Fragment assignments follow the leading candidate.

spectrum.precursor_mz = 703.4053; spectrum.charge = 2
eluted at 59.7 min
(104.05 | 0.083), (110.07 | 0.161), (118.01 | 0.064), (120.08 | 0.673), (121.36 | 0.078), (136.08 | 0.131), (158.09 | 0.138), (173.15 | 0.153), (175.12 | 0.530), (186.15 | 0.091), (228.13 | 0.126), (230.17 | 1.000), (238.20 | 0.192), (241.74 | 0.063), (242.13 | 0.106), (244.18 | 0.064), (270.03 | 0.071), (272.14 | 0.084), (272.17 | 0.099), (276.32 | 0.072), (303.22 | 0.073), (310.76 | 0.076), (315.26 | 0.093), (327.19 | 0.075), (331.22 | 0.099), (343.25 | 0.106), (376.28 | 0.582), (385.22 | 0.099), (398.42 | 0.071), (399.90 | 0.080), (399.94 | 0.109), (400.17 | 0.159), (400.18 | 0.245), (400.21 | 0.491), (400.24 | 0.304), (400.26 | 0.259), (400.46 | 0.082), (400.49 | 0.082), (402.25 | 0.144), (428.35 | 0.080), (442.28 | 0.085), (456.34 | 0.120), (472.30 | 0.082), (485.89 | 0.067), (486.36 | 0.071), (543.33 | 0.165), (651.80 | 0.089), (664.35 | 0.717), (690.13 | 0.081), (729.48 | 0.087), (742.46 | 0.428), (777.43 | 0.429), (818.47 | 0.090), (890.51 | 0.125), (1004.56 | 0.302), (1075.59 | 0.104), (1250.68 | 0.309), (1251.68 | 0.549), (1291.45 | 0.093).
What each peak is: 175.12 [y1 +R] | 742.46 [y6] | 1075.59 [y9 +AFD] | 331.22 [b1 +(+229.16)-T] | 402.25 [b2 +A] | 664.35 [b4 +FD] | 777.43 [b5 +L] | 890.51 [b6 +L] | 1004.56 [b7 +N] | 158.09 [y1-NH3] | 272.14 [y2-NH3] | 385.22 [y3-NH3] | 303.22 [a1] | 120.08 [F immonium] | 230.17 [tag ion]
Proposed sequence: (+229.16)-TAFDLLNLNR (secure)
Modifications: a TMT 6/10/11-plex tag on the N-terminus | Elemental formula: C60[13C]4H105N16[15N]O18 | Calculated monoisotopic mass: 1404.7928 Da | Explained intensity: 44% | Cleavages seen: 7 of 9 | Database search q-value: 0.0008 | Protein's organism: Rattus norvegicus | Stretches of unproven order: F3-D4, L8-N9

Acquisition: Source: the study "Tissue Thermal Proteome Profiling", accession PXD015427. The material is from Rattus norvegicus. Digest: trypsin. Mass spectrometer: Q Exactive. Fragmentation method: HCD.